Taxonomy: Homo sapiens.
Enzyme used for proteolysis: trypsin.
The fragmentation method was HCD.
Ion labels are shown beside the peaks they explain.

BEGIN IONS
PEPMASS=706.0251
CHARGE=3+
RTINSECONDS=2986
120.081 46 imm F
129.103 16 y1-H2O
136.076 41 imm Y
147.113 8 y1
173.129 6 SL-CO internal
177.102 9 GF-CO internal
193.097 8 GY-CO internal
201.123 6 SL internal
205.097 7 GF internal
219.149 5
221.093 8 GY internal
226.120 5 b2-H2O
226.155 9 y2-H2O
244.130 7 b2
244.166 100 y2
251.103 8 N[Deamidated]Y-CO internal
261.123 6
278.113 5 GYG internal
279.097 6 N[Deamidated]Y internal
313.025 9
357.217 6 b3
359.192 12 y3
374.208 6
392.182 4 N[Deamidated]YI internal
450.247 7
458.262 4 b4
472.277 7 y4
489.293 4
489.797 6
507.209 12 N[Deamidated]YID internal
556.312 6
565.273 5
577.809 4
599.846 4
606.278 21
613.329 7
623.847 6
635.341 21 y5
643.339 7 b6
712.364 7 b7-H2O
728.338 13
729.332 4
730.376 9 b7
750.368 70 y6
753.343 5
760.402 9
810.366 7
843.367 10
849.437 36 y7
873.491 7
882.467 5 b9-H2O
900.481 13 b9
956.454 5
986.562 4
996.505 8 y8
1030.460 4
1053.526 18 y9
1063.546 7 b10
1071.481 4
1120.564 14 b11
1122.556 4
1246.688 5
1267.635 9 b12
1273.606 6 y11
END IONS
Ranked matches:
1. DKITGQSLGYGFVN[Deamidated]YIDPK 0.99
Modified residues: deamidation on N14 | Chemical formula: C97H146N22O31 | Theoretical neutral mass: 2115.0524 Da | Bond coverage: 16 of 18 | Measured neutral mass: 2115.053 Da | Order not shown by the fragments: D1-K2, G5-Q6